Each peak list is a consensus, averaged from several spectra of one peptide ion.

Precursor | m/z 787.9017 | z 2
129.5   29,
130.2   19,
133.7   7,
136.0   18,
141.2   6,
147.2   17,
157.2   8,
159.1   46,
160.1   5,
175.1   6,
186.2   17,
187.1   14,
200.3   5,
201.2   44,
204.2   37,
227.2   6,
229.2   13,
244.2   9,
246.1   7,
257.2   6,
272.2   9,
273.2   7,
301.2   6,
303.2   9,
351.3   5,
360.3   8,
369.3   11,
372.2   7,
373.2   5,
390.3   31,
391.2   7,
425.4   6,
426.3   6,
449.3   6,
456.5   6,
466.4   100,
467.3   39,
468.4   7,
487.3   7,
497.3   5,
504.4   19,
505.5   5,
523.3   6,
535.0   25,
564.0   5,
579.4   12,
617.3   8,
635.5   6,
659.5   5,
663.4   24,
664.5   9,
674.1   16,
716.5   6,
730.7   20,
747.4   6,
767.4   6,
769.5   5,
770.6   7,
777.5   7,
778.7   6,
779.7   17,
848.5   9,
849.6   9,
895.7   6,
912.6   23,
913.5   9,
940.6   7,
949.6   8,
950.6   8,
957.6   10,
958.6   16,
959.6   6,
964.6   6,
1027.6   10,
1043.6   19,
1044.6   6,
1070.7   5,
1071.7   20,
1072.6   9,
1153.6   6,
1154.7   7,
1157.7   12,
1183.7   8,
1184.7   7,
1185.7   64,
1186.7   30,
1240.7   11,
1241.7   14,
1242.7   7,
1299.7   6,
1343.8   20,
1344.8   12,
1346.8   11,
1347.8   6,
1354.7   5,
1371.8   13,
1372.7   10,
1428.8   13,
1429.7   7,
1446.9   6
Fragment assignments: y1 147.2, y2 204.2, y3 390.3, y4 504.4, y5 617.3, y8 912.6, y9(2+) 535.0, y10 1183.7, y11 1346.8, y11(2+) 674.1, y12(2+) 730.7, b2 229.2, b5 663.4, b8 958.6, b9 1071.7, b10 1185.7, b11 1371.8, b12 1428.8, y2-H2O 186.2, y4-NH3 487.3, b8-H2O 940.6, b11-NH3 1354.7, a2 201.2, a5 635.5, a9 1043.6, a10 1157.7, a11 1343.8, immonium Y 136.0, immonium W 159.1, y3+i 391.2, y4+i 505.5, b5+i 664.5, y8+i 913.5, b8+i 959.6, b9+i 1072.6, b10+i 1186.7, y11+i 1347.8, b11+i 1372.7, b12+i 1429.7
Interpretation: DIYDRPPTINWGK (0.99)
Elemental formula: C72H107N19O21
Share of listed intensity explained: 53%
Residues the ladder does not order: P6-T8

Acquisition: In terms of species, the sample is from Zea mays. Fragment ions were generated by HCD. Expect fragment mass errors of up to 0.5 m/z.